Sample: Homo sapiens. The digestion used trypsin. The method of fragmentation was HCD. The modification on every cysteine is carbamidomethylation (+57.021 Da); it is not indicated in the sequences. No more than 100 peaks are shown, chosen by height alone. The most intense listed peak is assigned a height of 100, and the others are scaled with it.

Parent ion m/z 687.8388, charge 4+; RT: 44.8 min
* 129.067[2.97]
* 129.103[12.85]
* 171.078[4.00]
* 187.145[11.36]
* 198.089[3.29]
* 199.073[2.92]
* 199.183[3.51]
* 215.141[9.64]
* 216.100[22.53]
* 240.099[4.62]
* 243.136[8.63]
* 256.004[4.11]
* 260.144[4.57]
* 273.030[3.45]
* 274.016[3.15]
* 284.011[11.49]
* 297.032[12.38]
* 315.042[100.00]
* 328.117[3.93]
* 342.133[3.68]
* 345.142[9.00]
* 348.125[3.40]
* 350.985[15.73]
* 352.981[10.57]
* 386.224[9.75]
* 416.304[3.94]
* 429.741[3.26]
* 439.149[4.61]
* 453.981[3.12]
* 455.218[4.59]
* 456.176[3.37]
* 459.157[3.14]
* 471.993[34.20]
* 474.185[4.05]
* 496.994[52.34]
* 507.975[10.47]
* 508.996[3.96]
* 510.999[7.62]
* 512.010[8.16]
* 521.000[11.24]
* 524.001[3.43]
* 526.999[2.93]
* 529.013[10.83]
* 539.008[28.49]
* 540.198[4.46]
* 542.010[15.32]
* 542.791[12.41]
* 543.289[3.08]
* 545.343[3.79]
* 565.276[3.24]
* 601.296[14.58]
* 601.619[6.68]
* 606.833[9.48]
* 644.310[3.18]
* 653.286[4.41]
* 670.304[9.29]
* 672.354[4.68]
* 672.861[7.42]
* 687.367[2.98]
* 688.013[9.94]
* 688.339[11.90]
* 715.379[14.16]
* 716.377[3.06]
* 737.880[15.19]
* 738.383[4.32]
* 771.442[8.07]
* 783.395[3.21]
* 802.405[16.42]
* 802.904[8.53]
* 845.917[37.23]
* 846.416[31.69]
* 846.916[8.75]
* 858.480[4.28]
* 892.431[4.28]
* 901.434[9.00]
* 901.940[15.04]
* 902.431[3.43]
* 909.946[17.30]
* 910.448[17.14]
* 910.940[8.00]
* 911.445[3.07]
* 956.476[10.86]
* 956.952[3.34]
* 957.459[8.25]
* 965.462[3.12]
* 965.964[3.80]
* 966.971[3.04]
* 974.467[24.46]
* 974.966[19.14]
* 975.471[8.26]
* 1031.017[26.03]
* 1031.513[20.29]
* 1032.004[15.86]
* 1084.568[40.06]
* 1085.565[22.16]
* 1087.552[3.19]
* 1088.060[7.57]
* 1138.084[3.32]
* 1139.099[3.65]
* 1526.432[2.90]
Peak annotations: y3 +IRK (416.304), y4 +E (545.343), y6 +PE (771.442), y6^2 (386.224), y7 +S (858.480), y7^2 (429.741), y9 +PE (1084.568), y9^2 (542.791), y10^2 +K (606.833), y11^2 +M (672.354), y12^2 +M (737.880), y13^2 +E (802.405), y14^2 +S (845.917), y15^2 +Q (909.946), y16^2 +E (974.467), y17^2 +L (1031.017), y18^2 +I (1087.552), y19^2 +T (1138.084), b2 +TN (216.100), b3 +E (345.142), b4 +E (474.185), y1-18 (129.103), y15-17^2 (901.434), y16-18^2 (965.462), b2-18 (198.089), b2-17 (199.073), b3-17 (328.117), b4-18 (456.176), b6-18 (670.304), b7-18 (783.395), internal SEM (348.125), y9^2 M+1 (543.289), y11^2 M+1 (672.861), y12^2 M+1 (738.383), y13^2 M+1 (802.904), y14^2 M+1 (846.416), y14^2 M+2 (846.916), y15-17^2 M+1 (901.940), y15^2 M+1 (910.448), y16-18^2 M+1 (965.964), y16^2 M+1 (974.966), y16^2 M+2 (975.471), y17^2 M+1 (1031.513), y9 M+1 (1085.565), y18^2 M+1 (1088.060)
Best match: TNEETILEQSEMMKPESPEEIRK
How sure: confident
Modified residues: none | Chemical formula: C114H190N30O44S2 | Calculated mass: 2747.2994 Da | Precursor error: +9.7 ppm | Share of listed intensity explained: 48% | Bond coverage: 17 of 22 | From protein: Sterile alpha motif domain-containing protein 15 (SAMD15, Q9P1V8) | Neutral mass: 2747.326 Da | Stretches of unproven order: T1-N2, P15-E16, P18-E19, I21-K23